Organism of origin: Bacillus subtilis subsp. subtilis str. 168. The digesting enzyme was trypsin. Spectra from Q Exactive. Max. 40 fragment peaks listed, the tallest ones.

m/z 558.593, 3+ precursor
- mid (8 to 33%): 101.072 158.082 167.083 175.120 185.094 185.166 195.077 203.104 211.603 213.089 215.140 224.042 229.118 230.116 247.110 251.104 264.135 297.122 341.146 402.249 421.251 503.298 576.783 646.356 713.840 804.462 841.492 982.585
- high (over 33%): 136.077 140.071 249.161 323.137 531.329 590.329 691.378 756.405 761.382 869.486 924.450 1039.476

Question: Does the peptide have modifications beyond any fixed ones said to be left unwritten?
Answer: No reportable modification.

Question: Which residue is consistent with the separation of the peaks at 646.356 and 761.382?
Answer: Observed 115.026, residue mass 115.027, matched to aspartate (D).

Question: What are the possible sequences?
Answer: ETQYIDYDDVREK
How sure: near certain, 99%
Alternative assignments: nothing close

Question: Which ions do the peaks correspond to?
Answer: immonium Q = 101.072 | immonium Y = 136.077 | a2 = 203.104 | b2-H2O = 213.089 | b3-H2O = 341.146 | y4 = 531.329 | y9²⁺ = 576.783 | y5 = 646.356 | y6 = 761.382 | y7 = 924.450 | y8 = 1039.476

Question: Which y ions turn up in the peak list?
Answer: y4, y5, y6, y7, y8 and y9.

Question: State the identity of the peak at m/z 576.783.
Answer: Peak m/z 576.783 -> y9²⁺: the last 9 residues (IDYDDVREK), charge 2+.

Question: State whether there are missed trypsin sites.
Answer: Yes; the enzyme missed 1, after R11.

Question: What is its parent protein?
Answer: Serine hydroxymethyltransferase (glyA, P39148), residues 146 to 158.